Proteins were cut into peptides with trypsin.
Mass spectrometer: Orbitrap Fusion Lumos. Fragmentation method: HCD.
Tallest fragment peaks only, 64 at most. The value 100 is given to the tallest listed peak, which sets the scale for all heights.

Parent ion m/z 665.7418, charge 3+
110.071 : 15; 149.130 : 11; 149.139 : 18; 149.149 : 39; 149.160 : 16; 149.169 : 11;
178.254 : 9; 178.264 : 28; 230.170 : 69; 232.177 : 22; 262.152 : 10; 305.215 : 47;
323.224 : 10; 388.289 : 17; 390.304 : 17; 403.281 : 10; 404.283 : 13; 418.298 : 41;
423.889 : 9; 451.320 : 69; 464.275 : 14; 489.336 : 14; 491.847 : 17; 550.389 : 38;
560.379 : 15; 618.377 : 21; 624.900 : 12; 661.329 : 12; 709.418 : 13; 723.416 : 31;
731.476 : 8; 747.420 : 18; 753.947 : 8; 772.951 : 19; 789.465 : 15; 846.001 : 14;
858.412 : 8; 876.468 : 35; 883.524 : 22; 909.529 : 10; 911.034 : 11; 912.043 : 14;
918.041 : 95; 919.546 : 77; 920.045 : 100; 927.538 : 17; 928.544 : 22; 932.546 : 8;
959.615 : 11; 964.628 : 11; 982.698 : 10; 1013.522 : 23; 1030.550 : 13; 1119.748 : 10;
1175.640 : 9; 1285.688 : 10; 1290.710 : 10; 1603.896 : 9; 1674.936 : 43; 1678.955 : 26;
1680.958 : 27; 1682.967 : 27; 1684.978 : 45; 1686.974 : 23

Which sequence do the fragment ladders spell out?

From precursor m/z 665.7418 and charge 3+, the neutral mass comes to 1994.204 Da.

The y series goes from the C-terminus, and its starting value is water plus a proton (19.018):
y1 451.320: +432.302 = K(+304.21)
y2 550.389: +99.069 = V
y3 982.698: +432.309 = K(+304.21)
y4 1119.748: +137.050 = H
From the end of the y ladder to the whole peptide (MH+): 875.46 = a stretch that the mass alone does not identify

The b ladder begins at 1.007 (a proton) and is read from the N-terminus:
b1 418.298: +417.291 = L/I with the terminal +304.21
b2 489.336: +71.038 = A
b3 618.377: +129.041 = E
b4 747.420: +129.043 = E
b5 876.468: +129.048 = E
b6 1013.522: +137.054 = H
Between the last b ion and the whole peptide (MH+ - H2O): 963.68 = a stretch that the mass alone does not identify

The peptide (tmtpro)-LAEEEHK(tmtpro)VK(tmtpro) is the match, with a theoretical mass of 1994.198 Da. The mass differences alone cannot distinguish L from I.

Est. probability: 0.99
Peak identities: y1 at 451.32, whole tag at 305.22, b1 at 418.30, y2 at 550.39, b5 at 876.47, b7(2+) at 723.42, b6 at 1013.52, b3 at 618.38, b8(2+) at 772.95, b4 at 747.42, a1 at 390.30, y3(2+) at 491.85, y4(2+) at 560.38, imm. H at 110.07, y8(2+) at 789.47, b2 at 489.34, y5(2+) at 624.90, y4 at 1119.75, y3 at 982.70, y7(2+) at 753.95